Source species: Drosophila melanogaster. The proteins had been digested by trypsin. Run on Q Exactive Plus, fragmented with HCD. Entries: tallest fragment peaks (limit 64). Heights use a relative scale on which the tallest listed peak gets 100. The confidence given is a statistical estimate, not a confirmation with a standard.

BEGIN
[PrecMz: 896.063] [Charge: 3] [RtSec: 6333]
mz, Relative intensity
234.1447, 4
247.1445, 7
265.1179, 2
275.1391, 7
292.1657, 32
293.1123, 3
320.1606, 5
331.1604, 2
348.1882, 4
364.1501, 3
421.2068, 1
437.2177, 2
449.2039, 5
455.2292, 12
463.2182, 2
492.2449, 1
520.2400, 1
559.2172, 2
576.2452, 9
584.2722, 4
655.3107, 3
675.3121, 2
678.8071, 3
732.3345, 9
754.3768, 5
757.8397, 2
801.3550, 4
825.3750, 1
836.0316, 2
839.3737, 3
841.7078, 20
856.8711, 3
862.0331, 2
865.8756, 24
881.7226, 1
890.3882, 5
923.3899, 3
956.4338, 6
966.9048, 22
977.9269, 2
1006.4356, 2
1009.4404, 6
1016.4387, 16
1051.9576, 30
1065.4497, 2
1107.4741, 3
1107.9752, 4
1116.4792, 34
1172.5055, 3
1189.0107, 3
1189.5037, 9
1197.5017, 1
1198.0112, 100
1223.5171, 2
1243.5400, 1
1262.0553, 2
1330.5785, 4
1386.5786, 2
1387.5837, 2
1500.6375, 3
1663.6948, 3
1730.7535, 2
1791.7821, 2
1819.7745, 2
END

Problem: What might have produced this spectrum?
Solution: YKYEAVSDERDSAYNYGVC[+125.0477]NSK (99%)

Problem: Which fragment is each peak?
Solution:
| m/z | ion |
|---|---|
| 1198.0112 | y_20^2 |
| 1116.4792 | y_19^2 |
| 292.1657 | b_2 |
| 1051.9576 | y_18^2 |
| 865.8756 | y_14^2 |
| 966.9048 | y_16^2 |
| 841.7078 | y_21^3 |
| 1016.4387 | y_17^2 |
| 455.2292 | b_3 |
| 732.3345 | y_6 |
| 576.2452 | y_4 |
| 1189.5037 | y_20-NH3^2 |
| 275.1391 | b_2-NH3 |
| 956.4338 | b_8 |
| 1009.4404 | y_8 |
| 320.1606 | int(YGV) |
| 890.3882 | prec-NH3^3 |
| 754.3768 | b_6 |
| 1107.9752 | y_19-NH3^2 |
| 584.2722 | b_4 |
| 234.1447 | y_2 |
| 348.1882 | y_3 |
| 801.3550 | y_13^2 |
| 1330.5785 | y_11 |
| 364.1501 | int(YEA) |
| 1189.0107 | y_20-H2O^2 |
| 655.3107 | b_5 |
| 923.3899 | y_15^2 |
| 839.3737 | b_14^2 |
| 856.8711 | y_14-H2O^2 |
| 293.1123 | int(YE) |
| 1172.5055 | y_9 |
| 1107.4741 | y_19-H2O^2 |
| 678.8071 | b_11^2 |
| 437.2177 | b_3-H2O |
| 757.8397 | b_13^2 |
| 675.3121 | y_5 |
| 463.2182 | int(YEAV) |
| 1006.4356 | b_17^2 |
| 977.9269 | b_16^2 |
| 559.2172 | y_4-NH3 |
| 1730.7535 | y_14 |
| 265.1179 | int(YE-CO) |
| 1791.7821 | b_15 |
| 1262.0553 | y_21^2 |
| 331.1604 | y_3-NH3 |
| 1243.5400 | y_10 |
| 492.2449 | int(KYEA) |
| 421.2068 | b_7^2 |